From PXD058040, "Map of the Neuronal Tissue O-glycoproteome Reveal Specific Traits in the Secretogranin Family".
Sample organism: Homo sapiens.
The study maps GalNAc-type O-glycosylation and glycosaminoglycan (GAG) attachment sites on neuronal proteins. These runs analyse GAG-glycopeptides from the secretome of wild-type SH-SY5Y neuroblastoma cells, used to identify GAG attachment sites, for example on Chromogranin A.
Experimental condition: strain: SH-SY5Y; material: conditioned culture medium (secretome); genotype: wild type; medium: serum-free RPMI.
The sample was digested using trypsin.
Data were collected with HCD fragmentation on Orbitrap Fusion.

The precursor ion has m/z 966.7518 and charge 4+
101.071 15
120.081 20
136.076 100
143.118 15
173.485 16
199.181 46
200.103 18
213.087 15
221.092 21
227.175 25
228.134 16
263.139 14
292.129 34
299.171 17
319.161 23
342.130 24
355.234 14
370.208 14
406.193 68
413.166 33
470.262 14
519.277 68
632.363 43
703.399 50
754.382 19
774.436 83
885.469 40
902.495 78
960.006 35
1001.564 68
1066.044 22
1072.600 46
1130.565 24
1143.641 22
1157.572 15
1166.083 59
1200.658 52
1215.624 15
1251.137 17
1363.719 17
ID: LLQDFFNGK[+57.0215]ELNKSINPDEAVAYGAAVQAAILSGDK
Posterior probability: 30%
Lower-ranked matches: LLQDFFNGKELNK[+57.0215]SINPDEAVAYGAAVQAAILSGDK, 25%
Observed mass: 3862.978 Da
Peaks accounted for (top candidate):
136.076 → Imm-Y
774.436 → y8
902.495 → y9
519.277 → y5
406.193 → y4
1001.564 → y10
1166.083 → b20^2
1200.658 → y13
703.399 → y7
199.181 → a2
1072.600 → y11
632.363 → y6
885.469 → y9-17
960.006 → b16^2
292.129 → int. AYG
413.166 → int. PDEA
227.175 → b2
1130.565 → b19^2
342.130 → int. PDE
319.161 → y3
1066.044 → b18^2
1143.641 → y12
221.092 → int. YG
120.081 → Imm-F
200.103 → int. QA
299.171 → int. AVQ
1251.137 → b22^2
1363.719 → y14
228.134 → int. LN
1215.624 → b21^2
101.071 → Imm-Q
213.087 → int. PD
1157.572 → b20-17^2
355.234 → b3
370.208 → int. AAVQ
470.262 → b4